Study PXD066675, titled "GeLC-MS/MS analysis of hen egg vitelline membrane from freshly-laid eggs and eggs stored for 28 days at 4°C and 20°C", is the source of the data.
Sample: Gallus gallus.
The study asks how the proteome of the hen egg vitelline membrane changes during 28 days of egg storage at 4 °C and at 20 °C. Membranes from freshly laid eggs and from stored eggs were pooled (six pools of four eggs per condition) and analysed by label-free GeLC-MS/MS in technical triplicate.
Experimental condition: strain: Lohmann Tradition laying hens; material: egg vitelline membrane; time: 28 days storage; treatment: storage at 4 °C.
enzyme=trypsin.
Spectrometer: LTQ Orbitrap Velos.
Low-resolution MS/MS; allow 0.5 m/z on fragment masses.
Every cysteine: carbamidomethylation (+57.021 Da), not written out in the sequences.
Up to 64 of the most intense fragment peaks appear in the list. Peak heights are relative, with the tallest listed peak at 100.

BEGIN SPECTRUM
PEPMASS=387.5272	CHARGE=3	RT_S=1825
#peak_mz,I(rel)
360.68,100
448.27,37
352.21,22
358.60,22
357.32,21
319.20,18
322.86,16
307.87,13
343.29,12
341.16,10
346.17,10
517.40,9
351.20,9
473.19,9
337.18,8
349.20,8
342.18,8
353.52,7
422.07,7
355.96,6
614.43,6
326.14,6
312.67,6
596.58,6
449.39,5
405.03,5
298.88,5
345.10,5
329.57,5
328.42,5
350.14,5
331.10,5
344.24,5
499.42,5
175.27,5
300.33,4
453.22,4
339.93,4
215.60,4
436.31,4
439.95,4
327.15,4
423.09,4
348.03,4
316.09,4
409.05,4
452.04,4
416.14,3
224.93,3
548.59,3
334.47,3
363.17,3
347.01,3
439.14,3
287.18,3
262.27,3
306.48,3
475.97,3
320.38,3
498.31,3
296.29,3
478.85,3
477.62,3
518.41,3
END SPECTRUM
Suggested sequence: NTW[+15.9949]VPVEGSR 0.40
Fragment ions:
175.27 y1 +R
262.27 y2 +S
319.20 y3 +G
448.27 y4 +E
322.86 y6^2 +PV
473.19 y8^2 +W[+15.9949]V
517.40 b4
614.43 b5 +P
307.87 b5^2
357.32 b6^2 +V
449.39 y4+i
518.41 b4+i